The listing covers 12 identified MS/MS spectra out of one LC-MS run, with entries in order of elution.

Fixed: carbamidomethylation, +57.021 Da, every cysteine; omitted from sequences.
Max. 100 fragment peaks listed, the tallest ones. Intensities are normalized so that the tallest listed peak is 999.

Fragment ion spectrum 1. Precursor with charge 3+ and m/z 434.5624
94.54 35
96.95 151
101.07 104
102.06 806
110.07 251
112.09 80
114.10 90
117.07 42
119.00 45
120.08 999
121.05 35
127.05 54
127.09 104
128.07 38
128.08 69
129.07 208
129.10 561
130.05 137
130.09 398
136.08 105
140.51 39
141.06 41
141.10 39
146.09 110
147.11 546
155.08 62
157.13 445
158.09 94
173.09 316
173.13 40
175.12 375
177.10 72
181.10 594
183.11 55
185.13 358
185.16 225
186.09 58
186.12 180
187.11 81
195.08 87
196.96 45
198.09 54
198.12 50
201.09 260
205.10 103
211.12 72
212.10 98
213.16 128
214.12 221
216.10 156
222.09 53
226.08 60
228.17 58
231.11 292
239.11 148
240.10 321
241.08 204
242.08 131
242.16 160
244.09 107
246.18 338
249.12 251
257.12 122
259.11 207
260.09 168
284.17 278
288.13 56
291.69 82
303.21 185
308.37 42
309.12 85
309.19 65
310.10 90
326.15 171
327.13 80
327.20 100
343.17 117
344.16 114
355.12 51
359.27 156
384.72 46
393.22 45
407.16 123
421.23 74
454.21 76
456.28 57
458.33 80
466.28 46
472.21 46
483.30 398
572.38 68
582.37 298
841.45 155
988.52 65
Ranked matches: {"QQSQEENVIVK": "99%"}
Annotated peaks:
mz,ion
101.07,a1
102.06,immonium E
129.10,y1-H2O
130.09,y1-NH3
147.11,y1
228.17,y2-H2O
239.11,b2-H2O
240.10,b2-NH3
246.18,y2
257.12,b2
326.15,b3-H2O
327.13,b3-NH3
344.16,b3
359.27,y3
454.21,b4-H2O
458.33,y4
472.21,b4
572.38,y5

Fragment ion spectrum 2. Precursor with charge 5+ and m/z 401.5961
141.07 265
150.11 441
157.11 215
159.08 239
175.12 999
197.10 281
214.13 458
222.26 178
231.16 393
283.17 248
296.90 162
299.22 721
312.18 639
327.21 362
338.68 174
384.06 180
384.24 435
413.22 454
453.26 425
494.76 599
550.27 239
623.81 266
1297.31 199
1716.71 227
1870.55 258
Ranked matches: {"RGIGSTGEEEYVREEHR": "99%"}
Annotated peaks:
mz,ion
141.07,internal-TG-H2O
157.11,y1-H2O
159.08,internal-TG
175.12,y1
197.10,b2-NH3
214.13,b2
299.22,a3
312.18,y2
327.21,b3
384.24,b4
413.22,y6++
453.26,b5-H2O
494.76,y7++
550.27,y8-H2O++

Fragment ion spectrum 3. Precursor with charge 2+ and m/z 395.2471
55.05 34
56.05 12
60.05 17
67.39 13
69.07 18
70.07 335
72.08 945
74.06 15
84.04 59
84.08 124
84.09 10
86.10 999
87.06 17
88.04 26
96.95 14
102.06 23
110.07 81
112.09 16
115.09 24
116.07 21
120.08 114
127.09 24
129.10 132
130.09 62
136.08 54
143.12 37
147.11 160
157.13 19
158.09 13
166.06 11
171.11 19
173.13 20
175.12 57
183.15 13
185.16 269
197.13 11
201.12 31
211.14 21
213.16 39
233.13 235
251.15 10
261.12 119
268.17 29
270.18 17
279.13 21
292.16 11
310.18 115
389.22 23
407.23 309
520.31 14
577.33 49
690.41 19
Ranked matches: {"VLGLPYK": "99%"}
Annotated peaks:
mz,ion
70.07,immonium P
72.08,immonium V
84.08,immonium K-NH3
86.10,immonium L/I
129.10,y1-H2O
130.09,y1-NH3
136.08,immonium Y
143.12,internal-LG-CO
147.11,y1
171.11,internal-LG
183.15,internal-LP-CO
185.16,a2
211.14,internal-LP
213.16,b2
233.13,internal-PY-CO
261.12,internal-PY
268.17,internal-GLP
270.18,b3
292.16,y2-H2O
310.18,y2
389.22,y3-H2O
407.23,y3
520.31,y4
577.33,y5
690.41,y6

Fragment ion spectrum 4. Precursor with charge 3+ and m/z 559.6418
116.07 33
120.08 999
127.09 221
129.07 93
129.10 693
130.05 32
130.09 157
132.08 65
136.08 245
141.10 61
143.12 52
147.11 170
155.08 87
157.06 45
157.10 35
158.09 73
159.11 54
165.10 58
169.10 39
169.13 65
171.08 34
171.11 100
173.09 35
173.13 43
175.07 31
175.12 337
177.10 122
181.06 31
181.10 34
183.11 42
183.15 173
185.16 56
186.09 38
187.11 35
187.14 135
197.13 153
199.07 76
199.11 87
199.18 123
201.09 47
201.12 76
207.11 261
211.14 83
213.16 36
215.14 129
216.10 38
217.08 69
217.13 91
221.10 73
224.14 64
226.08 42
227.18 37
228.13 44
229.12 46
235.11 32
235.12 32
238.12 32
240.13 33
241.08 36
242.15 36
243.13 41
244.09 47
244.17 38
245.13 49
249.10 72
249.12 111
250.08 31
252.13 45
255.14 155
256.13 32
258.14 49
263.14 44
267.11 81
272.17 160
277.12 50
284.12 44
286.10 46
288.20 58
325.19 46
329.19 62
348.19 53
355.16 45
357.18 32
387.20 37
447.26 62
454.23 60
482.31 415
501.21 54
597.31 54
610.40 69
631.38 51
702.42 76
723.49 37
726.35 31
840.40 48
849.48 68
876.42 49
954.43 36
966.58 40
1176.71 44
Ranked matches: {"SFEHPLNELKPIPR": "99%"}
Annotated peaks:
mz,ion
120.08,immonium F
158.09,y1-NH3
175.12,y1
207.11,a2
235.11,b2
255.14,y2-NH3
272.17,y2
325.19,internal-PLN
357.18,internal-LNE
454.23,internal-PLNE
482.31,y4
501.21,b4
610.40,y5
723.49,y6
954.43,b8
966.58,y8
1176.71,y10

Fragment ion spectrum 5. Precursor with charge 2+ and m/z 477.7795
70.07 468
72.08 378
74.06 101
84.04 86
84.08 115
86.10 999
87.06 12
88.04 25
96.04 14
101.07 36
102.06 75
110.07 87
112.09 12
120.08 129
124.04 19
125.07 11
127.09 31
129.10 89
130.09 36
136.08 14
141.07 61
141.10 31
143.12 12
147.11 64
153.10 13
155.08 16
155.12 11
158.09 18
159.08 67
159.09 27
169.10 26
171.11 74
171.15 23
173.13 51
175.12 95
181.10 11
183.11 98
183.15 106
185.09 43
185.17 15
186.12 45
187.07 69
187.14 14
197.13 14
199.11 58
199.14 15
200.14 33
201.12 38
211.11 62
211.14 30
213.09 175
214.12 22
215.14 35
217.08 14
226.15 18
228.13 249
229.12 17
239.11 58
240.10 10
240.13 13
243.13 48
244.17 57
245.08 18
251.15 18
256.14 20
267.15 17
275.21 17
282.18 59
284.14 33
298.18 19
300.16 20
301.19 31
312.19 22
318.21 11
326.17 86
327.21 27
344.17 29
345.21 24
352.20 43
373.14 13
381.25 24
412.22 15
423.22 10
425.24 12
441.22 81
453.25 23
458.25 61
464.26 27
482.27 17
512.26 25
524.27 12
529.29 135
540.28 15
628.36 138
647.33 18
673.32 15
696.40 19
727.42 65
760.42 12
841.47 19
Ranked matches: {"LNVVAPWR": "99%"}
Annotated peaks:
mz,ion
70.07,immonium P
72.08,immonium V
86.10,immonium L/I
87.06,immonium N
112.09,immonium R-NH3
141.10,internal-AP-CO
143.12,internal-VA-CO
158.09,y1-NH3
159.09,immonium W
169.10,internal-AP
171.11,internal-VA
171.15,internal-VV-CO
175.12,y1
186.12,internal-NV-CO
199.14,internal-VV
200.14,a2
211.11,b2-NH3
214.12,internal-NV
228.13,b2
256.14,internal-PW-CO
284.14,internal-PW
327.21,b3
344.17,y2-NH3
441.22,y3-NH3
458.25,y3
512.26,y4-NH3
529.29,y4
628.36,y5
727.42,y6
841.47,y7

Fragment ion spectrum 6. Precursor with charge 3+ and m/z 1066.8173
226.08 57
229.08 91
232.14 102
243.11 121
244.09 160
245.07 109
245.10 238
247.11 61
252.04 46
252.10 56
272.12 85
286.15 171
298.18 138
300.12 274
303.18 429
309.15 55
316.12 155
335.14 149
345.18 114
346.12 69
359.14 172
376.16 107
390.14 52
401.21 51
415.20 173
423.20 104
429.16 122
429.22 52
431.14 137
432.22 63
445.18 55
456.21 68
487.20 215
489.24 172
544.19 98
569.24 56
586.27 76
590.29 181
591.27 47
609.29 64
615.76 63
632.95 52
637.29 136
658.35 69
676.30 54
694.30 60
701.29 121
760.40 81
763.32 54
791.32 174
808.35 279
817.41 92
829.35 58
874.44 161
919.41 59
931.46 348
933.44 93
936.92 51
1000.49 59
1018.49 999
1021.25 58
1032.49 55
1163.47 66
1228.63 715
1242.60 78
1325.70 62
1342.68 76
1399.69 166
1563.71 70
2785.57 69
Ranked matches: {"KTDEYGNPM[+15.9949]NQVDQYGNPISGGGGLTGEAGR": "99%"}
Annotated peaks:
mz,ion
232.14,y2
243.11,internal-NQ
244.09,internal-DQ
245.07,internal-DE
245.10,internal-PM[+15.9949]
286.15,y3-NH3
298.18,internal-PIS
303.18,y3
335.14,internal-YGN
345.18,b3
346.12,internal-TDE
359.14,internal-NPM[+15.9949]
415.20,y4-NH3
429.22,y10-NH3++
432.22,y4
456.21,b4-H2O
487.20,internal-PM[+15.9949]NQ
489.24,y5
590.29,y6
637.29,b5
676.30,b6-H2O
694.30,b6
701.29,internal-PM[+15.9949]NQVD
760.40,y8
791.32,b7-NH3
808.35,b7
817.41,y9
874.44,y10
931.46,y11
1000.49,y12-H2O
1018.49,y12
1228.63,y14
1342.68,y15
1399.69,y16

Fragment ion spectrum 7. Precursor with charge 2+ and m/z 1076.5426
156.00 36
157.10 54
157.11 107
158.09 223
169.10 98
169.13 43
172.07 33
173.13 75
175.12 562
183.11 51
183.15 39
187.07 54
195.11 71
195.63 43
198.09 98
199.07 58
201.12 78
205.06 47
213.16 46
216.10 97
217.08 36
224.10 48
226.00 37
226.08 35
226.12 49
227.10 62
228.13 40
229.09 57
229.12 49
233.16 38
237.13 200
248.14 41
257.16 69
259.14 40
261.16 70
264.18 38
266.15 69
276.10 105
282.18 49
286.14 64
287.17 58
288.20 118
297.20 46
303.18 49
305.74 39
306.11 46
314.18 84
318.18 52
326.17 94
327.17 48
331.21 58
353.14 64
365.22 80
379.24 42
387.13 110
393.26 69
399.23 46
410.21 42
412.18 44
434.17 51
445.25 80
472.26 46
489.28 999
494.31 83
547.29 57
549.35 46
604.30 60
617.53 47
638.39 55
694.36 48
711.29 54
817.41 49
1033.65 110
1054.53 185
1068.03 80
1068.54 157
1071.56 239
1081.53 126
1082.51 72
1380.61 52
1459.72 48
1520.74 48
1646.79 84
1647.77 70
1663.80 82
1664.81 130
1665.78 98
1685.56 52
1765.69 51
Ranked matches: {"RPALTVFGNDYNTVDGTGVR": "90%"}
Annotated peaks:
mz,ion
157.10,internal-GV
157.11,y1-H2O
158.09,y1-NH3
169.10,internal-PA
172.07,internal-GN
173.13,internal-TV-CO
175.12,y1
183.11,internal-TV-H2O
198.09,internal-NT-H2O
201.12,internal-TV
216.10,internal-NT
237.13,b2-NH3
257.16,y2-NH3
282.18,internal-PAL
297.20,a3
314.18,y3-NH3
331.21,y3
489.28,y5
604.30,y6
638.39,b6
1054.53,b10-NH3
1068.03,prec-NH3++
1068.54,prec-NH3++ iso1
1071.56,b10
1081.53,y10
1646.79,b15-NH3
1663.80,b15
1664.81,b15 iso1

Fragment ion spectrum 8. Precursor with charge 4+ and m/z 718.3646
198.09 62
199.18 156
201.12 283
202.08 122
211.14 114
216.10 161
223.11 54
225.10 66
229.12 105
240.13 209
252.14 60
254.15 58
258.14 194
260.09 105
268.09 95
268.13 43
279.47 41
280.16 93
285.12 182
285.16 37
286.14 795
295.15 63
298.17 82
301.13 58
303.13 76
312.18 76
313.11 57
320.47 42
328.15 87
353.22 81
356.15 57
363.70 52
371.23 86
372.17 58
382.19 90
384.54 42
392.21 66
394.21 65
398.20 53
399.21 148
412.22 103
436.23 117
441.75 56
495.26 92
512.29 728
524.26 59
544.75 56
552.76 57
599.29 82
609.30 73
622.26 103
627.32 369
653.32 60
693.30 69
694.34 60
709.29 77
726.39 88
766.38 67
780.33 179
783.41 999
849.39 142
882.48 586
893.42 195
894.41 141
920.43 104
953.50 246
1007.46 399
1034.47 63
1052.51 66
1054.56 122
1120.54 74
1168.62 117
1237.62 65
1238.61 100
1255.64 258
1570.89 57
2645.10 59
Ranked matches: {"GDLLSASYYHAINPLSNTAVGVDISHR": "90%"}
Annotated peaks:
mz,ion
198.09,internal-NT-H2O
201.12,internal-LS
202.08,internal-SN
211.14,internal-PL
216.10,internal-NT
225.10,internal-SH
229.12,internal-DL
258.14,a3
268.13,b3-H2O
280.16,internal-PLS-H2O
285.12,internal-SNT-H2O
286.14,b3
295.15,y2-NH3
298.17,internal-PLS
301.13,internal-YH
303.13,internal-SNT
312.18,y2
363.70,y6++
372.17,internal-YHA
382.19,y3-NH3
392.21,y7++
399.21,y3
412.22,internal-NPLS
436.23,internal-HAIN
441.75,y8++
512.29,y4
609.30,y5-H2O
627.32,y5
694.34,b13-H2O++
726.39,y6
766.38,y7-NH3
783.41,y7
882.48,y8
1054.56,y10
1168.62,y11
1237.62,y12-H2O
1238.61,y12-NH3
1255.64,y12

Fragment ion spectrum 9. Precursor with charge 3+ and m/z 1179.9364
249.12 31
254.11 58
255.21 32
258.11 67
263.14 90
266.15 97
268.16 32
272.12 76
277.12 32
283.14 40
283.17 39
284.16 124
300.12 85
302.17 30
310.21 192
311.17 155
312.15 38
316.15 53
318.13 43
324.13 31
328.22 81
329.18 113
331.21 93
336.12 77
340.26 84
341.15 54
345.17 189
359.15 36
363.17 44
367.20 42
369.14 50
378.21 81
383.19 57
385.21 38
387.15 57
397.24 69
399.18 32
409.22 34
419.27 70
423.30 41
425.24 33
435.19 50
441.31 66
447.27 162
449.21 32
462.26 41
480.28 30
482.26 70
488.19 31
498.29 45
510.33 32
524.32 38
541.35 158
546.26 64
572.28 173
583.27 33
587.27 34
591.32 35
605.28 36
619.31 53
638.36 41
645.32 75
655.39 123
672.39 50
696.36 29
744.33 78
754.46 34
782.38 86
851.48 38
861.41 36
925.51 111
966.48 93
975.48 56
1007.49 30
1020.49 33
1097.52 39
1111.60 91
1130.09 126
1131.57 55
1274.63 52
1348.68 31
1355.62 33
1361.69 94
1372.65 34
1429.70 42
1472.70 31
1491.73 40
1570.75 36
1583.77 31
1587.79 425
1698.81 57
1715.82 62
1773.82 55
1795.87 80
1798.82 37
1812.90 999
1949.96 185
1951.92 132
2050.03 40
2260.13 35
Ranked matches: {"ILLTSTSEVYGDPLVHPQPESYWGNVNPIGVR": "90%"}
Annotated peaks:
mz,ion
263.14,internal-VY
268.16,internal-PIG
284.16,internal-LTS-H2O
300.12,internal-TSE-H2O
302.17,internal-LTS
310.21,internal-PLV
311.17,internal-VNP
316.15,internal-SEV
318.13,internal-TSE
328.22,internal-LLT
331.21,y3
336.12,internal-YGD
340.26,b3
383.19,internal-GDPL
423.30,b4-H2O
425.24,internal-DPLV
435.19,internal-VYGD
441.31,b4
447.27,internal-PLVH
510.33,b5-H2O
524.32,y5-NH3
541.35,y5
638.36,y6-NH3
655.39,y6
754.46,y7
851.48,y8-NH3
925.51,y9
966.48,y17-H2O++
975.48,y17++
1111.60,y10
1130.09,y20++
1361.69,y12
1472.70,y13-H2O
1570.75,y14-NH3
1587.79,y14
1698.81,y15-NH3
1795.87,y16-NH3
1812.90,y16
1949.96,y17

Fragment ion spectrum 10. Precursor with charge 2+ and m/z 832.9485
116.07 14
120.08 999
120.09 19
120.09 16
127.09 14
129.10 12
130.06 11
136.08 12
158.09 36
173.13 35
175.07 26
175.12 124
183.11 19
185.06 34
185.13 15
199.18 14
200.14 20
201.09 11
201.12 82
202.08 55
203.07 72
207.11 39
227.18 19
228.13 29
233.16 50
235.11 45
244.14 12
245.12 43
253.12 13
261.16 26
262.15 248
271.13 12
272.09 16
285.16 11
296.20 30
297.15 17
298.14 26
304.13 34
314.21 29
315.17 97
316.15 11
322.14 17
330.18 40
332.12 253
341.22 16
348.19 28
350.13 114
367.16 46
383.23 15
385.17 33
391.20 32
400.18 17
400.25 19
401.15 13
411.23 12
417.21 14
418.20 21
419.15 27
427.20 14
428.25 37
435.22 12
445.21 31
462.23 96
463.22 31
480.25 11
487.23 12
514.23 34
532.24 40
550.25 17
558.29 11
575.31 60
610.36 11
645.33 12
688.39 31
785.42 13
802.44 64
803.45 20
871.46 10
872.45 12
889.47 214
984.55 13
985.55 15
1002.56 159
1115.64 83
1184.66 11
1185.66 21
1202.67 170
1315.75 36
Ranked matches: {"DSFLSLLSNLIAESR": "99%"}
Annotated peaks:
mz,ion
120.08,immonium F
158.09,y1-NH3
173.13,internal-LS-CO
175.07,a2
175.12,y1
183.11,internal-LS-H2O
185.06,b2-H2O
185.13,internal-IA
199.18,internal-LL-CO
200.14,internal-NL-CO
201.09,internal-AE
201.12,internal-LS
202.08,internal-SN
203.07,b2
207.11,internal-SF-CO
227.18,internal-LL
228.13,internal-NL
233.16,internal-FL-CO
235.11,internal-SF
244.14,y2-H2O
245.12,y2-NH3
261.16,internal-FL
262.15,y2
296.20,internal-LSL-H2O
297.15,internal-LSN-H2O
314.21,internal-LSL
315.17,internal-LSN
322.14,a3
330.18,internal-SFL-H2O
332.12,b3-H2O
341.22,internal-NLI
348.19,internal-SFL
350.13,b3
391.20,y3
428.25,internal-LLSN
435.22,internal-SFLS
445.21,b4-H2O
462.23,y4
532.24,b5-H2O
550.25,b5
558.29,y5-NH3
575.31,y5
645.33,b6-H2O
688.39,y6
785.42,y7-NH3
802.44,y7
871.46,y8-H2O
872.45,y8-NH3
889.47,y8
984.55,y9-H2O
985.55,y9-H2O iso1
1002.56,y9
1115.64,y10
1184.66,y11-H2O
1185.66,b11-H2O
1202.67,y11
1315.75,y12

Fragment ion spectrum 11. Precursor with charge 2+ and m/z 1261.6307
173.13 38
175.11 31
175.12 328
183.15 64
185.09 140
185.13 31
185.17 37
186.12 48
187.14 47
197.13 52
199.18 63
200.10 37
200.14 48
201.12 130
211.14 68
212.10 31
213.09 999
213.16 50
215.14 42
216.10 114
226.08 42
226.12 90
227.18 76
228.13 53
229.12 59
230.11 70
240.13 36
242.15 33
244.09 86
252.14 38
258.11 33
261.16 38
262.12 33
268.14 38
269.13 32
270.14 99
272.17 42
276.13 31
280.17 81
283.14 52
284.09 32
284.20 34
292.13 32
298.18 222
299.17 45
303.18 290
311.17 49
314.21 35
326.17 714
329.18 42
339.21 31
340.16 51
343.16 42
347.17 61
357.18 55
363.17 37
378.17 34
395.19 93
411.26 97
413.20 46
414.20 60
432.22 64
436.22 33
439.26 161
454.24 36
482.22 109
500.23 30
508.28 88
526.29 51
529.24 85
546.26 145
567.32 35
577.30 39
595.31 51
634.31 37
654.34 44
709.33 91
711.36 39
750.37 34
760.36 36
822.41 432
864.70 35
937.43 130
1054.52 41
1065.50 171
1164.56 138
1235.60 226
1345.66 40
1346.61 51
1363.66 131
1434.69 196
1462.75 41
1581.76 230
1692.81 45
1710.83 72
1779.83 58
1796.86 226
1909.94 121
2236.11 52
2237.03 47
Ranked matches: {"SSIPDILSQFAQAVQDLYNEGAR": "98%"}
Annotated peaks:
mz,ion
175.12,y1
258.11,internal-EGA
270.14,b3-H2O
280.17,internal-SIP-H2O
298.18,internal-SIP
299.17,internal-QAV
303.18,y3
311.17,internal-LSQ-H2O
314.21,internal-ILS
326.17,internal-IPD
329.18,internal-LSQ
343.16,internal-VQD
347.17,internal-QFA
357.18,internal-QDL
413.20,internal-SIPD
414.20,y4-H2O
432.22,y4
439.26,internal-IPDI
482.22,b5-H2O
500.23,b5
526.29,internal-PDILS
529.24,y5-NH3
546.26,y5
595.31,b6-H2O
654.34,internal-PDILSQ
709.33,y6
822.41,y7
937.43,y8
1065.50,y9
1164.56,y10
1235.60,y11
1345.66,y12-H2O
1346.61,y12-NH3
1363.66,y12
1434.69,y13
1581.76,y14
1692.81,y15-NH3
1779.83,y16-NH3
1796.86,y16
1909.94,y17

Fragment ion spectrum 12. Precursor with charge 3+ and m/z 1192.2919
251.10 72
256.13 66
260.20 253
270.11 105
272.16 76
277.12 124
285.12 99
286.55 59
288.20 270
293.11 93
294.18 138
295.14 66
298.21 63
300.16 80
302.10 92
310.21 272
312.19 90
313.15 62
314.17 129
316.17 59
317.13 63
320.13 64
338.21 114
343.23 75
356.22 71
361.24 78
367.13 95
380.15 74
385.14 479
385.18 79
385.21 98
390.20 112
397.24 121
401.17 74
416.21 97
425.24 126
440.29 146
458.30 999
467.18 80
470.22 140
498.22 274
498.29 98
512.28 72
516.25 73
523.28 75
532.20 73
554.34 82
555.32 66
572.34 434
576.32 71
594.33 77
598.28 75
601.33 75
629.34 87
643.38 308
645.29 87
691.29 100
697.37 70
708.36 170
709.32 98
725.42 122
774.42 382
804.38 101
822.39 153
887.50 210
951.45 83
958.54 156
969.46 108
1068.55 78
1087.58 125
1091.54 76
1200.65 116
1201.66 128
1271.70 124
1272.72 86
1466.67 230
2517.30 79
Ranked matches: {"ELLSSYEFPGDDIPIVSGSALLALEALMANPTLK": "90%"}
Annotated peaks:
mz,ion
251.10,internal-SY
260.20,y2
270.11,internal-PGD
277.12,internal-EF
293.11,internal-YE
294.18,internal-PTL-H2O
295.14,internal-NPT-H2O
298.21,internal-ALL
310.21,internal-PIV
312.19,internal-PTL
313.15,internal-NPT
314.17,internal-ALE
316.17,internal-ALM
317.13,internal-MAN
338.21,b3-H2O
343.23,y3-H2O
356.22,b3
361.24,y3
380.15,internal-SYE
385.14,internal-PGDD
385.21,internal-ALEA
397.24,internal-PIVS
401.17,internal-GDDI
425.24,b4-H2O
440.29,y4-H2O
458.30,y4
467.18,internal-SSYE
498.22,internal-PGDDI
512.28,b5-H2O
554.34,y5-H2O
555.32,y5-NH3
572.34,y5
643.38,y6
774.42,y7
804.38,b7-H2O
822.39,b7
887.50,y8
951.45,b8-H2O
958.54,y9
969.46,b8
1087.58,y10
1200.65,y11
1201.66,y11 iso1
1271.70,y12
1466.67,b13

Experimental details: Cleaved with trypsin. The data were collected using HCD fragmentation.